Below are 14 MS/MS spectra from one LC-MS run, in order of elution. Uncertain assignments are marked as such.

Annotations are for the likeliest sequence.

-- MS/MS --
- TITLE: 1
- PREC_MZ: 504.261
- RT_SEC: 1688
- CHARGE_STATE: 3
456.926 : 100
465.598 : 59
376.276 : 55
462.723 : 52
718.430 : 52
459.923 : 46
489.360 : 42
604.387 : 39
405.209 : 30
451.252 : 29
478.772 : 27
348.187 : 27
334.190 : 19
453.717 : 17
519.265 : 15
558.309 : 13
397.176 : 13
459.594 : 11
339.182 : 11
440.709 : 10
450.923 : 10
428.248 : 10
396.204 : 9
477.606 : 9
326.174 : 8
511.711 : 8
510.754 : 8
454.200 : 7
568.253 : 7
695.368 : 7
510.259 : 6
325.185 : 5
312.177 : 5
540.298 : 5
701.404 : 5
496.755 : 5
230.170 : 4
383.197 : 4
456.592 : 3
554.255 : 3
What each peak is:
| m/z | ion |
|---|---|
| 376.276 | y1 +K[TMT6plex] |
| 489.360 | y2 +I |
| 604.387 | y3 +D |
| 718.430 | y4 +N |
| 428.248 | y5++ +H |
| 478.772 | y6++ +T |
| 397.176 | b5++ |
| 454.200 | b6++ +N |
| 511.711 | b7++ +D |
| 568.253 | b8++ +I |
| 701.404 | y4-NH3 |
| 558.309 | b4-H3PO4 |
| 695.368 | b5-H3PO4 |
| 348.187 | b5-H3PO4++ |
| 405.209 | b6-H3PO4++ |
| 462.723 | b7-H3PO4++ |
| 519.265 | b8-H3PO4++ |
| 230.170 | intact tag |
Match: [TMT6plex]-GTS[Phospho]THNDIK[TMT6plex]
Confidence: 70%
Other possibilities: [TMT6plex]-GT[Phospho]STHNDIK[TMT6plex] (confidence 25%)
Positional isomers that this scan does not fully resolve.
Measured neutral mass: 1509.761 Da

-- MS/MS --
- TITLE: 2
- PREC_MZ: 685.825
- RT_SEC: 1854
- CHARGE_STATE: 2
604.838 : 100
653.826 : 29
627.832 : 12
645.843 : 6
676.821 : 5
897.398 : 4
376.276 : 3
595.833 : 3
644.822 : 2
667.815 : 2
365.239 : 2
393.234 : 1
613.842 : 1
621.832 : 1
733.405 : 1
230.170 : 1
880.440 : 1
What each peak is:
| m/z | ion |
|---|---|
| 376.276 | y1 +K[TMT6plex] |
| 393.234 | b1 +[TMT6plex]-Y |
| 733.405 | y5-H3PO4 |
| 880.440 | y6-H3PO4 |
| 897.398 | b6-H3PO4 |
| 365.239 | a1 |
| 653.826 | precursor-CH4SO++ |
| 676.821 | precursor-H2O++ |
| 230.170 | intact tag |
Match: [TMT6plex]-YM[Oxidation]S[Phospho]SNSK[TMT6plex]
Confidence: 40%
Other possibilities: [TMT6plex]-YM[Oxidation]SS[Phospho]NSK[TMT6plex] (confidence 25%); [TMT6plex]-YM[Oxidation]SSNS[Phospho]K[TMT6plex] (confidence 20%)
Positional isomers that this scan does not fully resolve.
Measured neutral mass: 1369.635 Da

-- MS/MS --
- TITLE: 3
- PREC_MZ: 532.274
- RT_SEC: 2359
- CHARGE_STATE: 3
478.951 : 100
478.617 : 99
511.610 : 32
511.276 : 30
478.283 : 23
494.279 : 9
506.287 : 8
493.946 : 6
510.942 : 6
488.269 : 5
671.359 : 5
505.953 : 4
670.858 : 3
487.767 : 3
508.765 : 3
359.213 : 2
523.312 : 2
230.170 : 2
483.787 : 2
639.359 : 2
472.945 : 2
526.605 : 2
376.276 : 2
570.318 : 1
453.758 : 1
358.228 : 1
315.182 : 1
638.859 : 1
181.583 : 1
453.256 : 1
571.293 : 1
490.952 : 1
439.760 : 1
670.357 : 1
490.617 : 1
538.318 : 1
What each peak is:
| m/z | ion |
|---|---|
| 376.276 | y1 +K[TMT6plex] |
| 523.312 | y2 +M[Oxidation] |
| 359.213 | b1 +[TMT6plex]-E |
| 315.182 | b3++ +NR |
| 453.256 | b5++ +IY |
| 506.287 | y2-NH3 |
| 487.767 | b6-H3PO4++ |
| 510.942 | precursor-CH4SO+++ |
| 230.170 | intact tag |
| 453.758 | b5++ 13C |
Match: [TMT6plex]-ENRIYS[Phospho]M[Oxidation]K[TMT6plex]
Confidence: 90%
Other possibilities: none
Modifications: a TMT 6/10/11-plex tag on the N-terminus, phosphorylation on S6, oxidation on M7 and a TMT 6/10/11-plex tag on K8
Cleavages seen: 5 of 7
Measured neutral mass: 1593.800 Da

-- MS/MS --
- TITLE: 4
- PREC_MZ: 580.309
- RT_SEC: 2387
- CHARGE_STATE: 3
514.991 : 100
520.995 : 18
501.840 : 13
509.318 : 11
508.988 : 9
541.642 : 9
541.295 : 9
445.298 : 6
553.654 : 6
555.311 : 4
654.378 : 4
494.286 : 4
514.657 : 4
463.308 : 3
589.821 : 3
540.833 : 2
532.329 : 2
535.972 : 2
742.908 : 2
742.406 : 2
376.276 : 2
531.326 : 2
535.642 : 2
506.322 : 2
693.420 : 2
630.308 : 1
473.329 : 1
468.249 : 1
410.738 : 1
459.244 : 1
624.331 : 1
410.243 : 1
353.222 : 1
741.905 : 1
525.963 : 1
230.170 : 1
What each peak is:
| m/z | ion |
|---|---|
| 376.276 | y1 +K[TMT6plex] |
| 463.308 | y2 +S |
| 630.308 | y3 +S[Phospho] |
| 494.286 | y4++ +K[TMT6plex] |
| 555.311 | b5++ |
| 445.298 | y2-H2O |
| 532.329 | y3-H3PO4 |
| 501.840 | y5-H3PO4++ |
| 541.295 | b3-H3PO4 |
| 654.378 | b4-H3PO4 |
| 506.322 | b5-H3PO4++ |
| 589.821 | b6-H3PO4++ |
| 230.170 | intact tag |
Match: [TMT6plex]-NNT[Phospho]IK[TMT6plex]S[Phospho]SK[TMT6plex]
Confidence: 95%
Other possibilities: none
Modifications: a TMT 6/10/11-plex tag on the N-terminus, phosphorylation on T3, a TMT 6/10/11-plex tag on K5, phosphorylation on S6 and a TMT 6/10/11-plex tag on K8
Cleavages seen: 4 of 7
Measured neutral mass: 1737.905 Da

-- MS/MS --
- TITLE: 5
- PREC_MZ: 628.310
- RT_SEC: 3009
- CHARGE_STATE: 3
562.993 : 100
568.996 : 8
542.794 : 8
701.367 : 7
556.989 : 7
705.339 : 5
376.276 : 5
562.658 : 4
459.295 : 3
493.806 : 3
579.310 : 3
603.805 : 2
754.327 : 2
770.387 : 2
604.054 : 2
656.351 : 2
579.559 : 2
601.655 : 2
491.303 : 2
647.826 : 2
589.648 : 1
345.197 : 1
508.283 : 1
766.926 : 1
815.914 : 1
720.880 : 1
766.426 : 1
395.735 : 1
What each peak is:
| m/z | ion |
|---|---|
| 376.276 | y1 +K[TMT6plex] |
| 491.303 | y2 +D |
| 508.283 | y4++ +K[TMT6plex]S[Phospho] |
| 345.197 | b1 +[TMT6plex]-D |
| 701.367 | b4 +LQD |
| 754.327 | b8++ |
| 459.295 | y4-H3PO4++ |
| 542.794 | y5-H3PO4++ |
| 720.880 | y8-H3PO4++ |
| 770.387 | b5-H3PO4 |
| 647.826 | b7-H3PO4++ |
| 705.339 | b8-H3PO4++ |
Match: [TMT6plex]-DLQDS[Phospho]K[TMT6plex]S[Phospho]DK[TMT6plex]
Confidence: 99%
Other possibilities: none
Modifications: a TMT 6/10/11-plex tag on the N-terminus, phosphorylation on S5, a TMT 6/10/11-plex tag on K6, phosphorylation on S7 and a TMT 6/10/11-plex tag on K9
Cleavages seen: 5 of 8
Measured neutral mass: 1881.908 Da

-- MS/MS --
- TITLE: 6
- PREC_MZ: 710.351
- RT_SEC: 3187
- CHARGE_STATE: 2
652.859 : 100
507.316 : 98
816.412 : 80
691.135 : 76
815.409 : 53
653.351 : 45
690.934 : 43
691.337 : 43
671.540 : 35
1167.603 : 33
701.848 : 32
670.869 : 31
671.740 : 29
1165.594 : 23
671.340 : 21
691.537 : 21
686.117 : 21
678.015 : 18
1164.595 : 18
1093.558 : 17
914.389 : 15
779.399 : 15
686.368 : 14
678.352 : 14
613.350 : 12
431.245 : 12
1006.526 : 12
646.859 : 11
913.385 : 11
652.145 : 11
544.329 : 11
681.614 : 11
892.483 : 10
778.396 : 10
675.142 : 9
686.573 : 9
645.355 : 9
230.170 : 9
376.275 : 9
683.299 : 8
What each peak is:
| m/z | ion |
|---|---|
| 376.275 | y1 +K[TMT6plex] |
| 507.316 | y2 +M |
| 431.245 | b2 +[TMT6plex]-SN |
| 544.329 | b3 +I |
| 913.385 | b6 +S[Phospho]SD |
| 778.396 | y5-H3PO4 |
| 613.350 | b4-H3PO4 |
| 815.409 | b6-H3PO4 |
| 230.170 | intact tag |
Match: [TMT6plex]-SNIS[Phospho]SDMK[TMT6plex]
Confidence: 80%
Other possibilities: [TMT6plex]-SNISS[Phospho]DMK[TMT6plex] (confidence 20%)
Positional isomers that this scan does not fully resolve.
Measured neutral mass: 1418.687 Da

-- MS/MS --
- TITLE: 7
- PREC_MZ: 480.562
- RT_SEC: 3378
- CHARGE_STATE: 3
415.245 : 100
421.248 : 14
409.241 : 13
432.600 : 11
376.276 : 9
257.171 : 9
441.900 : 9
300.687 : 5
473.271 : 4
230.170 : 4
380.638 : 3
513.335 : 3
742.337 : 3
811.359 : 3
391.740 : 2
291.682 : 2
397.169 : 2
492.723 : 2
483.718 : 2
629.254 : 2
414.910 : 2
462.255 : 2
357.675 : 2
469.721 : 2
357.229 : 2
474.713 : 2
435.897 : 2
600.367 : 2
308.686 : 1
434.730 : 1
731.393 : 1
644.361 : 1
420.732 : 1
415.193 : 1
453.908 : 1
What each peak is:
| m/z | ion |
|---|---|
| 376.276 | y1 +K[TMT6plex] |
| 513.335 | y2 +H |
| 257.171 | y2++ |
| 600.367 | y3 +S |
| 300.687 | y3++ |
| 357.229 | y4++ +L |
| 397.169 | b1 +[TMT6plex]-S[Phospho] |
| 291.682 | y3-H2O++ |
| 391.740 | y5-H3PO4++ |
| 473.271 | y6-H3PO4++ |
| 462.255 | b2-H3PO4 |
| 629.254 | b3-H3PO4 |
| 742.337 | b4-H3PO4 |
| 483.718 | b6-H3PO4++ |
| 230.170 | intact tag |
Match: [TMT6plex]-S[Phospho]YS[Phospho]LSHK[TMT6plex]
Confidence: 99%
Other possibilities: none
Modifications: a TMT 6/10/11-plex tag on the N-terminus, phosphorylation on S1, phosphorylation on S3 and a TMT 6/10/11-plex tag on K7
Cleavages seen: 5 of 6
Measured neutral mass: 1438.664 Da

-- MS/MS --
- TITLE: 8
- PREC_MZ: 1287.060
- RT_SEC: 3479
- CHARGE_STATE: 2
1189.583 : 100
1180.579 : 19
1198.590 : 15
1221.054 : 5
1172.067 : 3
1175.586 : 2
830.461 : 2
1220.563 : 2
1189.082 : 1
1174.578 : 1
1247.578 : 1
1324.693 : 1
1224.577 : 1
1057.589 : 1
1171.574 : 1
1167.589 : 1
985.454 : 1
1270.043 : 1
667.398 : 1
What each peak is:
| m/z | ion |
|---|---|
| 667.398 | y3 +YQK[TMT6plex] |
| 830.461 | y4 +Y |
| 1057.589 | y6 +NI |
| 985.454 | b7-H3PO4 |
Match: [TMT6plex]-NES[Phospho]NQNSS[Phospho]HENIYYQK[TMT6plex]
Confidence: 50%
Other possibilities: [TMT6plex]-NESNQNS[Phospho]S[Phospho]HENIYYQK[TMT6plex] (confidence 35%); something unlisted (confidence 15%)
Positional isomers that this scan does not fully resolve.
Measured neutral mass: 2572.105 Da

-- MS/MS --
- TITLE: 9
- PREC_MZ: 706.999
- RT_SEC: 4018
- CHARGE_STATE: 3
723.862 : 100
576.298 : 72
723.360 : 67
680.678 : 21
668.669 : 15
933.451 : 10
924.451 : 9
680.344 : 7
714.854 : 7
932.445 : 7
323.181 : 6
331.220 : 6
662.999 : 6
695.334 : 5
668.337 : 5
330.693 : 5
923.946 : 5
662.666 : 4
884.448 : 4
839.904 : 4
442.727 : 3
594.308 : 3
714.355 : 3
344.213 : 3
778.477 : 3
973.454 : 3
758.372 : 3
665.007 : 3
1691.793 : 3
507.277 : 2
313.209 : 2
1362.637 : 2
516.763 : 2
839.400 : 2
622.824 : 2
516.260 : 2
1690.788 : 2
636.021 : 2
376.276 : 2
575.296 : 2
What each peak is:
| m/z | ion |
|---|---|
| 331.220 | y2 +RR |
| 330.693 | y5++ +SIE |
| 723.360 | y12++ |
| 344.213 | b1 +[TMT6plex]-N |
| 507.277 | b2 +Y |
| 313.209 | y2-H2O |
| 714.355 | y12-H2O++ |
| 714.854 | y12-NH3++ |
| 839.400 | y14-H3PO4++ |
| 576.298 | b3-H3PO4 |
| 884.448 | b6-H3PO4 |
| 1690.788 | b13-H3PO4 |
| 923.946 | b14-H3PO4++ |
| 723.862 | y12++ 13C |
| 839.904 | y14-H3PO4++ 13C |
| 924.451 | b14-H3PO4++ 13C |
| 1691.793 | b13-H3PO4 13C |
Match: [TMT6plex]-NYS[Phospho]PPNFSNESIERR
Confidence: 99%
Other possibilities: none
Modifications: a TMT 6/10/11-plex tag on the N-terminus and phosphorylation on S3
Cleavages seen: 5 of 14
Measured neutral mass: 2117.975 Da

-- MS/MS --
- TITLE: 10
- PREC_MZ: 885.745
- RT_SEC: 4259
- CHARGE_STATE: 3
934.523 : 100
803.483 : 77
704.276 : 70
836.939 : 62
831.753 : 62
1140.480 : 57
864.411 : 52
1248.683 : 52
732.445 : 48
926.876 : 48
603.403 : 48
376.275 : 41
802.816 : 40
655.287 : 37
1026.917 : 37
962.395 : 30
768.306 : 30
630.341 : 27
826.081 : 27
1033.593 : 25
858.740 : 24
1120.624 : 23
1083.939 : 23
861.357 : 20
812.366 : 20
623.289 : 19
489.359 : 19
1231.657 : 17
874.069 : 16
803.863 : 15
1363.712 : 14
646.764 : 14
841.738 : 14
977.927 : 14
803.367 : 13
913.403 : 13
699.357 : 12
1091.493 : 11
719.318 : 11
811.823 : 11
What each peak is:
| m/z | ion |
|---|---|
| 376.275 | y1 +K[TMT6plex] |
| 489.359 | y2 +I |
| 603.403 | y3 +N |
| 732.445 | y4 +E |
| 803.483 | y5 +A |
| 934.523 | y6 +M |
| 1033.593 | y7 +V |
| 1120.624 | y8 +S |
| 1248.683 | y9 +Q |
| 1363.712 | y10 +D |
| 630.341 | b3 +[TMT6plex]-RED |
| 646.764 | b8++ |
| 704.276 | b9++ +D |
| 768.306 | b10++ +Q |
| 811.823 | b11++ +S |
| 861.357 | b12++ +V |
| 926.876 | b13++ +M |
| 962.395 | b14++ +A |
| 1026.917 | b15++ +E |
| 1083.939 | b16++ +N |
| 1140.480 | b17++ +I |
| 1231.657 | y9-NH3 |
| 864.411 | y13-NH3++ |
| 699.357 | b4-H3PO4 |
| 655.287 | b9-H3PO4++ |
| 719.318 | b10-H3PO4++ |
| 802.816 | b11-H2O++ |
| 812.366 | b12-H3PO4++ |
| 913.403 | b14-H3PO4++ |
| 977.927 | b15-H3PO4++ |
| 1091.493 | b17-H3PO4++ |
Match: [TMT6plex]-REDS[Phospho]NM[Oxidation]YADQSVMAENIK[TMT6plex]
Confidence: 99%
Other possibilities: none
Modifications: a TMT 6/10/11-plex tag on the N-terminus, phosphorylation on S4, oxidation on M6 and a TMT 6/10/11-plex tag on K18
Cleavages seen: 11 of 17
Measured neutral mass: 2654.213 Da

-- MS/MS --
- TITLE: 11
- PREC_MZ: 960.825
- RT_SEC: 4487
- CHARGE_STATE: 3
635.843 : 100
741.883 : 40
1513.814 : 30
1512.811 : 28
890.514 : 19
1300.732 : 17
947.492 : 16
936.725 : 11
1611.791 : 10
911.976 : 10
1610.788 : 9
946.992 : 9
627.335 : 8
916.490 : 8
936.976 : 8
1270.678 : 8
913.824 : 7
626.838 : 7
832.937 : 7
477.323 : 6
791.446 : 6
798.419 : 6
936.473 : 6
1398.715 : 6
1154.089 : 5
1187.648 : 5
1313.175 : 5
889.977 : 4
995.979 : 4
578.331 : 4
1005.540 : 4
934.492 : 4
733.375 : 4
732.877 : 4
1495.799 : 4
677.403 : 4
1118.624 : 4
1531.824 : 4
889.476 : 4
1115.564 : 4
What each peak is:
| m/z | ion |
|---|---|
| 477.323 | y2 +TK[TMT6plex] |
| 677.403 | y4 +AE |
| 791.446 | y5 +N |
| 890.514 | y6 +V |
| 1005.540 | y7 +D |
| 1118.624 | y8 +L |
| 1398.715 | y10 +LS[Phospho] |
| 1610.788 | y12 +PD |
| 578.331 | b6++ |
| 1270.678 | b7 +D |
| 635.843 | b7++ |
| 741.883 | b9++ +PD |
| 798.419 | b10++ +L |
| 995.979 | b13++ +S[Phospho]LD |
| 1187.648 | y9-H3PO4 |
| 1300.732 | y10-H3PO4 |
| 1512.811 | y12-H3PO4 |
| 626.838 | b7-H2O++ |
| 627.335 | b7-NH3++ |
| 732.877 | b9-H2O++ |
| 733.375 | b9-NH3++ |
| 832.937 | b11-H3PO4++ |
| 889.476 | b12-H3PO4++ |
| 946.992 | b13-H3PO4++ |
| 889.977 | b12-H3PO4++ 13C |
| 947.492 | b13-H3PO4++ 13C |
| 1513.814 | y12-H3PO4 13C |
| 1611.791 | y12 13C |
Match: [TMT6plex]-ENSTHK[TMT6plex]DPDLS[Phospho]LDVNAETK[TMT6plex]
Confidence: 99%
Other possibilities: none
Modifications: a TMT 6/10/11-plex tag on the N-terminus, a TMT 6/10/11-plex tag on K6, phosphorylation on S11 and a TMT 6/10/11-plex tag on K19
Cleavages seen: 10 of 18
Measured neutral mass: 2879.453 Da

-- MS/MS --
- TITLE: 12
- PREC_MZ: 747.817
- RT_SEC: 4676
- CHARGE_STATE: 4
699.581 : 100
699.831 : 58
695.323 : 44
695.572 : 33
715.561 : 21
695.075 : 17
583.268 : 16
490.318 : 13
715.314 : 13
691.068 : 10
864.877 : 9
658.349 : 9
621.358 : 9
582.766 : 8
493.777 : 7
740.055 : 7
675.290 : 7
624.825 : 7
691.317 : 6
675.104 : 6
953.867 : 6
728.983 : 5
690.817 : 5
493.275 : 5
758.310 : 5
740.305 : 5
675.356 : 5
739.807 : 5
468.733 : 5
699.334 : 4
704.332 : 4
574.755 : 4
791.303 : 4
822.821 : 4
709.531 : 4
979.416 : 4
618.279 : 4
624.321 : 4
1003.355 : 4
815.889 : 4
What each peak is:
| m/z | ion |
|---|---|
| 490.318 | y2 +NK[TMT6plex] |
| 621.358 | y3 +M |
| 493.275 | y6++ +LNH |
| 624.321 | y8++ +FD |
| 658.349 | b3 +[TMT6plex]-YQH |
| 582.766 | b7++ |
Match: [TMT6plex]-YQHYNNDS[Phospho]DNT[Phospho]FDLNHMNK[TMT6plex]
Confidence: 80%
Other possibilities: something unlisted (confidence 20%)
Measured neutral mass: 2987.239 Da

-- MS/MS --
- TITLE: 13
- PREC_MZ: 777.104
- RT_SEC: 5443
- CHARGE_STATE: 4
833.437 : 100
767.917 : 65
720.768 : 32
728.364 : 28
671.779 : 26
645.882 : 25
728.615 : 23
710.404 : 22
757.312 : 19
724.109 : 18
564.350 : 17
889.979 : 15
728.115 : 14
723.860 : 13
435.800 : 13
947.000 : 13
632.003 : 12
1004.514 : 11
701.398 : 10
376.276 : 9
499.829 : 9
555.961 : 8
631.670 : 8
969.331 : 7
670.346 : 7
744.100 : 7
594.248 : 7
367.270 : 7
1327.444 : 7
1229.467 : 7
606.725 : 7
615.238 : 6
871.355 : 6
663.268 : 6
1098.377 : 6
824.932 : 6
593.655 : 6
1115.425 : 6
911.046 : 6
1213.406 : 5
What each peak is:
| m/z | ion |
|---|---|
| 376.276 | y1 +K[TMT6plex] |
| 367.270 | y2++ +K[TMT6plex] |
| 435.800 | y3++ +H |
| 499.829 | y4++ +Q |
| 564.350 | y5++ +E |
| 645.882 | y6++ +Y |
| 710.404 | y7++ +E |
| 767.917 | y8++ +D |
| 833.437 | y9++ +M |
| 555.961 | y9+++ |
| 889.979 | y10++ +L |
| 593.655 | y10+++ |
| 947.000 | y11++ +N |
| 631.670 | y11+++ |
| 1004.514 | y12++ +D |
| 969.331 | b5 |
| 1098.377 | b6 +E |
| 1213.406 | b7 +D |
| 1327.444 | b8 +N |
| 701.398 | y7-H2O++ |
| 824.932 | y9-NH3++ |
| 594.248 | b3-H3PO4 |
| 757.312 | b4-H3PO4 |
| 871.355 | b5-H3PO4 |
| 1115.425 | b7-H3PO4 |
| 1229.467 | b8-H3PO4 |
| 632.003 | y11+++ 13C |
Match: [TMT6plex]-T[Phospho]NS[Phospho]YNEDNLMDEYEQHK[TMT6plex]K[TMT6plex]
Confidence: 99%
Other possibilities: none
Modifications: a TMT 6/10/11-plex tag on the N-terminus, phosphorylation on T1, phosphorylation on S3, a TMT 6/10/11-plex tag on K17 and a TMT 6/10/11-plex tag on K18
Cleavages seen: 13 of 17
Measured neutral mass: 3104.387 Da

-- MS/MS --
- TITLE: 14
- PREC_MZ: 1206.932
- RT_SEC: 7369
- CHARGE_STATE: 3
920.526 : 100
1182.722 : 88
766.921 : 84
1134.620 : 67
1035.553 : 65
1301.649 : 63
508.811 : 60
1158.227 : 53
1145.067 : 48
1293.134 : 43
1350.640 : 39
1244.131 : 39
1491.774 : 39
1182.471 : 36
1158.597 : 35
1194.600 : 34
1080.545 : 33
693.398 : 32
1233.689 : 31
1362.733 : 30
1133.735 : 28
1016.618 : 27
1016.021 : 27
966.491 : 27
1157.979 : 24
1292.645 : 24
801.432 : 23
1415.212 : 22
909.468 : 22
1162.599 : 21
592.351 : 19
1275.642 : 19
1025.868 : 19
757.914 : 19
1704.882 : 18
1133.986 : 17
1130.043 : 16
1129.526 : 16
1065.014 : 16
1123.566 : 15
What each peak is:
| m/z | ion |
|---|---|
| 592.351 | y3 +SEK[TMT6plex] |
| 693.398 | y4 +T |
| 920.526 | y6 +NL |
| 1035.553 | y7 +D |
| 1134.620 | y8 +V |
| 1233.689 | y9 +V |
| 1362.733 | y10 +E |
| 1491.774 | y11 +E |
| 1704.882 | y13 +NV |
Match: [Acetyl]-GS[Phospho]K[TMT6plex]K[TMT6plex]NSNTVDSSENVEEVVDNLTSEK[TMT6plex]
Confidence: 25%
Other possibilities: [Acetyl]-GSK[TMT6plex]K[TMT6plex]NS[Phospho]NTVDSSENVEEVVDNLTSEK[TMT6plex] (confidence 25%); [Acetyl]-GSK[TMT6plex]K[TMT6plex]NSNTVDS[Phospho]SENVEEVVDNLTSEK[TMT6plex] (confidence 15%); [Acetyl]-GSK[TMT6plex]K[TMT6plex]NSNTVDSS[Phospho]ENVEEVVDNLTSEK[TMT6plex] (confidence 15%); something unlisted (confidence 20%)
Positional isomers that this scan does not fully resolve.
Measured neutral mass: 3617.774 Da

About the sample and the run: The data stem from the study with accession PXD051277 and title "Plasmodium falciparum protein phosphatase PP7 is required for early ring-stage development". Sample source (organism): Plasmodium falciparum 3D7. The peptides result from digestion with trypsin. For these measurements the instrument was Orbitrap Eclipse and fragmentation was done by CID.